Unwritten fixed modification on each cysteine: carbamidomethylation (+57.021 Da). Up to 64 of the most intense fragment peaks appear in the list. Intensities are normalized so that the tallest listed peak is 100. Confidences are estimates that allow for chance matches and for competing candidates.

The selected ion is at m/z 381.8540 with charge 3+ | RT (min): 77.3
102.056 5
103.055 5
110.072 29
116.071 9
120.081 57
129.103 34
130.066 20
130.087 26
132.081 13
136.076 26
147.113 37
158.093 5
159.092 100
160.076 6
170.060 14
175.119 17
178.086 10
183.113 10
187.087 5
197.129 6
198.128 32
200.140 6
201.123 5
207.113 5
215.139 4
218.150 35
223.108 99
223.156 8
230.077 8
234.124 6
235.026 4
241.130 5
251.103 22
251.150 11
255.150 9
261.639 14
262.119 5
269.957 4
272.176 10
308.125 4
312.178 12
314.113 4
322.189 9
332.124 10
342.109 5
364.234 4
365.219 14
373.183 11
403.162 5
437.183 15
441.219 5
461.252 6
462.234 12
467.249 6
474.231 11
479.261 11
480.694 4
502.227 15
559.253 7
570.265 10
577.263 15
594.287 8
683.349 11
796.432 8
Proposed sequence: SYWLDNFAK (99%)
Mods: none
Molecular formula: C55H74N12O15
Calculated mass: 1142.5397 Da
Intensity explained: 59%
Cleavages seen: 7 of 8
Protein: Mitochondrial adenyl nucleotide antiporter SLC25A24 (SLC25A24, Q6NUK1)
Protein positions: 370-378
Observed mass: 1142.540 Da
Order not fixed by the main ion series: S1-Y2
Ion assignments:
  159.092 W immonium
  223.108 a_2
  120.081 F immonium
  147.113 y_1
  218.150 y_2
  129.103 y_1-H2O
  130.087 y_1-NH3
  136.076 Y immonium
  251.103 b_2
  437.183 b_3
  577.263 y_5-NH3
  365.219 y_3
  462.234 y_4-NH3
  479.261 y_4
  183.113 y_3++
  230.077 int DN
  594.287 y_5
  200.140 y_2-H2O
  234.124 int NF-CO
  461.252 y_4-H2O
  262.119 int NF
  201.123 y_2-NH3

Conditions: The sample was obtained from Homo sapiens. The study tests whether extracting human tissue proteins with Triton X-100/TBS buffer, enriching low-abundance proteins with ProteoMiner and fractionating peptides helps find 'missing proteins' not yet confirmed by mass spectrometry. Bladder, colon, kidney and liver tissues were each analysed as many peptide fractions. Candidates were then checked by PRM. Sample details: material: bladder tissue; method: LC-MS/MS, Q Exactive HF. The proteins were cleaved with trypsin. Fragmentation was done with HCD.